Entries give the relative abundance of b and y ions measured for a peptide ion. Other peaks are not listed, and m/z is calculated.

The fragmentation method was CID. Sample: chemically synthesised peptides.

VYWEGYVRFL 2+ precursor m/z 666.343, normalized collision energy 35
m/z=263.139; ab=90; id=b2+
m/z=279.170; ab=190; id=y2+
m/z=435.271; ab=330; id=y3+
m/z=449.218; ab=100; id=b3+
m/z=527.261; ab=250; id=b8++
m/z=534.340; ab=310; id=y4+
m/z=535.277; ab=999; id=y8++
m/z=578.261; ab=220; id=b4+
m/z=600.795; ab=380; id=b9++
m/z=616.809; ab=80; id=y9++
m/z=635.282; ab=120; id=b5+
m/z=697.403; ab=120; id=y5+
m/z=754.425; ab=420; id=y6+
m/z=798.346; ab=130; id=b6+
m/z=883.467; ab=210; id=y7+
m/z=897.414; ab=160; id=b7+
m/z=1053.515; ab=300; id=b8+
m/z=1069.547; ab=270; id=y8+
m/z=1200.584; ab=20; id=b9+

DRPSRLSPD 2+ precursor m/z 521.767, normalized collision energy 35
m/z=231.098; ab=30; id=y2+
m/z=272.135; ab=20; id=b2+
m/z=306.664; ab=20; id=b5++
m/z=386.203; ab=10; id=y7++
m/z=406.722; ab=50; id=b7++
m/z=455.249; ab=40; id=b8++
m/z=456.220; ab=50; id=b4+
m/z=464.254; ab=999; id=y8++
m/z=771.400; ab=110; id=y7+

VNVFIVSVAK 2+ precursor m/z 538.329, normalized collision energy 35
m/z=214.119; ab=420; id=b2+
m/z=218.150; ab=20; id=y2+
m/z=313.187; ab=300; id=b3+
m/z=317.218; ab=30; id=y3+
m/z=404.250; ab=240; id=y4+
m/z=431.773; ab=90; id=y8++
m/z=460.255; ab=170; id=b4+
m/z=488.795; ab=70; id=y9++
m/z=503.319; ab=320; id=y5+
m/z=573.340; ab=110; id=b5+
m/z=616.403; ab=380; id=y6+
m/z=672.408; ab=130; id=b6+
m/z=759.440; ab=20; id=b7+
m/z=763.471; ab=999; id=y7+
m/z=858.508; ab=40; id=b8+
m/z=862.540; ab=569; id=y8+
m/z=929.545; ab=40; id=b9+
m/z=976.583; ab=50; id=y9+

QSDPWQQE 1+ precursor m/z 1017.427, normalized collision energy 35
m/z=404.178; ab=60; id=y3+
m/z=590.257; ab=40; id=y4+
m/z=614.257; ab=90; id=b5+
m/z=687.310; ab=999; id=y5+
m/z=742.315; ab=370; id=b6+
m/z=802.337; ab=210; id=y6+
m/z=870.374; ab=609; id=b7+

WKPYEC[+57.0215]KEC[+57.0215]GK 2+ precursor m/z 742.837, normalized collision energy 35
m/z=315.182; ab=110; id=b2+
m/z=364.165; ab=30; id=y3+
m/z=493.208; ab=10; id=y4+
m/z=585.750; ab=320; id=y9++
m/z=621.302; ab=10; id=y5+
m/z=649.797; ab=60; id=y10++
m/z=669.784; ab=20; id=b10++
m/z=704.340; ab=20; id=b5+
m/z=781.333; ab=40; id=y6+
m/z=910.376; ab=30; id=y7+
m/z=992.466; ab=20; id=b7+
m/z=1073.439; ab=20; id=y8+
m/z=1121.508; ab=20; id=b8+
m/z=1170.492; ab=999; id=y9+

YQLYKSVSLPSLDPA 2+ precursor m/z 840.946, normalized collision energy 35
m/z=292.129; ab=20; id=b2+
m/z=302.135; ab=40; id=y3+
m/z=405.213; ab=30; id=b3+
m/z=541.798; ab=30; id=b9++
m/z=557.311; ab=10; id=y11++
m/z=568.277; ab=20; id=b4+
m/z=599.304; ab=779; id=y6+
m/z=638.843; ab=50; id=y12++
m/z=690.382; ab=20; id=b12++
m/z=695.385; ab=40; id=y13++
m/z=696.372; ab=30; id=b5+
m/z=712.388; ab=100; id=y7+
m/z=747.896; ab=120; id=b13++
m/z=759.414; ab=30; id=y14++
m/z=783.404; ab=50; id=b6+
m/z=796.422; ab=260; id=b14++
m/z=799.420; ab=120; id=y8+
m/z=882.472; ab=120; id=b7+
m/z=898.488; ab=20; id=y9+
m/z=969.504; ab=100; id=b8+
m/z=985.520; ab=40; id=y10+
m/z=1082.588; ab=999; id=b9+
m/z=1113.615; ab=30; id=y11+
m/z=1179.641; ab=20; id=b10+
m/z=1276.678; ab=40; id=y12+
m/z=1379.757; ab=100; id=b12+
m/z=1389.762; ab=50; id=y13+
m/z=1494.784; ab=300; id=b13+